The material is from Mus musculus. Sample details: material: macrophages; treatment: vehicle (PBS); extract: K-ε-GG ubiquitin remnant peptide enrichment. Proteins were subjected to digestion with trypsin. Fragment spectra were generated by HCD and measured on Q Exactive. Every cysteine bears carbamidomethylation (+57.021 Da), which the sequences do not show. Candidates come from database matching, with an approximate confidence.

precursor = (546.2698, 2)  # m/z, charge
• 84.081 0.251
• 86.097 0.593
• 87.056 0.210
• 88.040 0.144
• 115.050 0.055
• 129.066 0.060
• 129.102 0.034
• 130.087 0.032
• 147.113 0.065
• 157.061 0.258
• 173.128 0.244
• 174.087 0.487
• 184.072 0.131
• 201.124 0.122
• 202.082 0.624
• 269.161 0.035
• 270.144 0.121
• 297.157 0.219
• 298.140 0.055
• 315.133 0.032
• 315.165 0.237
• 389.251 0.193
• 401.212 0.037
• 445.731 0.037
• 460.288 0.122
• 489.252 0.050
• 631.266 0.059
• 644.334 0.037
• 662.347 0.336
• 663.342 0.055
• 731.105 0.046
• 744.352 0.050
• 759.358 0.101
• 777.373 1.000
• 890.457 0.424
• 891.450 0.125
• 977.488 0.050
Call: NSLDDSAK[GG]K
Probability: 99%
Modifications: a diglycine remnant of ubiquitin on K8
Explained intensity: 87%
Backbone bonds with an ion: 7 of 8
Protein match: Signal peptidase complex subunit 2 (Spcs2, Q9CYN2)
Taxon: Mus musculus
Annotated peaks: y6 = 777.373; b2 = 202.082; L/I immonium = 86.097; a2 = 174.087; y7 = 890.457; y5 = 662.347; K-NH3 immonium = 84.081; int. SL-CO = 173.128; b3 = 315.165; b3-H2O = 297.157; a1 = 87.056; y2 = 389.251; D immonium = 88.040; b2-H2O = 184.072; y3 = 460.288; int. SL = 201.124; y6-H2O = 759.358; y1 = 147.113; b3-NH3 = 298.140; y8++ = 489.252; y8 = 977.488; y7++ = 445.731; int. SAK[GG] = 401.212; y5-H2O = 644.334; y1-H2O = 129.102; y1-NH3 = 130.087